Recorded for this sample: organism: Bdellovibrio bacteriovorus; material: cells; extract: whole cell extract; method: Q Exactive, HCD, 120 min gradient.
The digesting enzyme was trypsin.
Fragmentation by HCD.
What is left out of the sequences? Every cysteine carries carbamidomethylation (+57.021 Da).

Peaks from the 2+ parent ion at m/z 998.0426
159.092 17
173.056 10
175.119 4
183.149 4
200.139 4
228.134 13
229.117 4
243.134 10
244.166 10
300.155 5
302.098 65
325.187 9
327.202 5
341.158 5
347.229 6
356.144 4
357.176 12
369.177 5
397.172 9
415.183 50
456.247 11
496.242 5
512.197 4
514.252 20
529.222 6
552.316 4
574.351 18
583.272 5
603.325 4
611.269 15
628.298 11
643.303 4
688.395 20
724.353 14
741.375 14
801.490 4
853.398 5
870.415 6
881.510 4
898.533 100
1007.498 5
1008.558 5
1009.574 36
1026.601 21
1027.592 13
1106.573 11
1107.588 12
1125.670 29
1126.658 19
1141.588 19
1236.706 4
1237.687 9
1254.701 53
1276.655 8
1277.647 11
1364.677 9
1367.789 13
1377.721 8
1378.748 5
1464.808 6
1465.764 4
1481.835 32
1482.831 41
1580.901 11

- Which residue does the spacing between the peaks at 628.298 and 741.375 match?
  Gap 113.077: leucine or isoleucine (L/I), residue mass 113.084.

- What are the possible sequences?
  DGELVNIEVQPLNGGLTVK
Estimated probability: 99%
Alternatives: none in contention

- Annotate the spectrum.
  347.229 (y3), 574.351 (y6), 688.395 (y7), 801.490 (y8), 898.533 (y9), 1026.601 (y10), 1125.670 (y11), 1254.701 (y12), 1367.789 (y13), 1481.835 (y14), 1580.901 (y15), 173.056 (b2), 302.098 (b3), 415.183 (b4), 514.252 (b5), 628.298 (b6), 741.375 (b7), 870.415 (b8), 881.510 (y9-NH3), 1009.574 (y10-NH3), 1236.706 (y12-H2O), 1237.687 (y12-NH3), 1464.808 (y14-NH3), 397.172 (b4-H2O), 496.242 (b5-H2O), 611.269 (b6-NH3), 724.353 (b7-NH3), 853.398 (b8-NH3), 200.139 (internal-NI-CO), 228.134 (internal-NI), 229.117 (internal-EV), 243.134 (internal-EL), 300.155 (internal-GEL), 325.187 (internal-VQP), 327.202 (internal-LVN), 357.176 (internal-NIE), 456.247 (internal-ELVN), 552.316 (internal-PLNGGL), 1482.831 (y14 iso1)

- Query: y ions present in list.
  y3, y6, y7, y8, y9, y10, y11, y12, y13, y14 and y15.

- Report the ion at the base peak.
  At m/z 898.533: y9, corresponding to the last 9 residues (PLNGGLTVK), charge 1+.

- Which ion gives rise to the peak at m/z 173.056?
  You are looking at b2 at m/z 173.056, which corresponds to the first 2 residues (DG), charge 1+.